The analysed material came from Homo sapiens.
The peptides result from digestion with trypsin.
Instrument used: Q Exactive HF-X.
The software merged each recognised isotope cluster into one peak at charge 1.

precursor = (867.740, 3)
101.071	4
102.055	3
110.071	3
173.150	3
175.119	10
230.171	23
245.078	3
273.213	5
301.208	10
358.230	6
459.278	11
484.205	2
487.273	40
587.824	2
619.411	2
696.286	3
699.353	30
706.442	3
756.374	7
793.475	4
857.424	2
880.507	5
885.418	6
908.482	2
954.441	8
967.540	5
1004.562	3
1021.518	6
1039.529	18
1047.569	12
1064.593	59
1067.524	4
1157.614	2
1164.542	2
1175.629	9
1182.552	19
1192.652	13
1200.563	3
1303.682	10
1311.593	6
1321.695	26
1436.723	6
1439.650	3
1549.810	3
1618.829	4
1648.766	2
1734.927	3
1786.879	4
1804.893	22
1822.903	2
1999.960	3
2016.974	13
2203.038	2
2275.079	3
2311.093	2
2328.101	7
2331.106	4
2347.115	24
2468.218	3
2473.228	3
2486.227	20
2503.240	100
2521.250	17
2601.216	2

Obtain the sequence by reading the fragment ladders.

In neutral form, the 3+ precursor at m/z 867.740 has a mass of 2600.198 Da.

y fragments, read from the C-terminus, starting with one water and one proton (19.018):
y1 175.119: +156.101 = R
y3 619.411: +444.292 = a gap, perhaps K(+229.16) + S
y4 706.442: +87.031 = S
y5 793.475: +87.033 = S
y6 880.507: +87.032 = S
y7 967.540: +87.033 = S
y8 1064.593: +97.053 = P
y9 1192.652: +128.059 = Q
y10 1321.695: +129.043 = E
y11 1436.723: +115.028 = D
y12 1549.810: +113.087 = L/I
Step from the last y ion to MH+: 1051.40 = a stretch of undetermined residues

Starting from a proton (1.007), the b series reads from the N-terminus:
b1 301.208: +300.201 = A with the terminal +229.16
b2 358.230: +57.022 = G
b3 487.273: +129.043 = E
b5 699.353: +212.080 = a gap, perhaps D + P
b6 756.374: +57.021 = G
b7 885.418: +129.044 = E

Given the precursor mass, the b ion at 885.418 and the y ion at 1549.810 break bonds that are 166.98 apart: S(+79.97)

Partial sequence: (tmt)-AGE[gap 212.080]GES(ph)LDEQPSSSS[gap 444.292]R. Leu and Ile weigh the same, so both are written L.

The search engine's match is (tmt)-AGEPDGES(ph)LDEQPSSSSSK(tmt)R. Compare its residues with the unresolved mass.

PD accounts for the 212.080 gap (calc. 212.080).
SK(tmt) accounts for the 444.292 gap (calc. 444.290).
Peptide mass: 2600.201 Da (calculated).

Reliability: high
Identified fragments: 1064.593 (y8), 487.273 (b3), 699.353 (b5), 1321.695 (y10), 230.171 (tag ion), 1804.893 (y15-H3PO4), 1182.552 (b10-H3PO4), 2016.974 (y17-H3PO4), 1192.652 (y9), 1047.569 (y8-NH3), 459.278 (a3), 175.119 (y1), 1303.682 (y10-H2O), 301.208 (b1), 1175.629 (y9-NH3), 954.441 (b8-H3PO4), 756.374 (b6), 885.418 (b7), 1311.593 (b11-H3PO4), 358.230 (b2), 1436.723 (y11), 273.213 (a1), 880.507 (y6), 967.540 (y7), 101.071 (imm. Q), 1618.829 (y13-H3PO4), 793.475 (y5), 1067.524 (b9-H3PO4), 1439.650 (b12-H3PO4), 245.078 (internal-DE), 102.055 (imm. E), 1549.810 (y12), 706.442 (y4), 2203.038 (y19-H3PO4), 2601.216 (precursor), 587.824 (y9-H2O²⁺), 857.424 (a7), 619.411 (y3)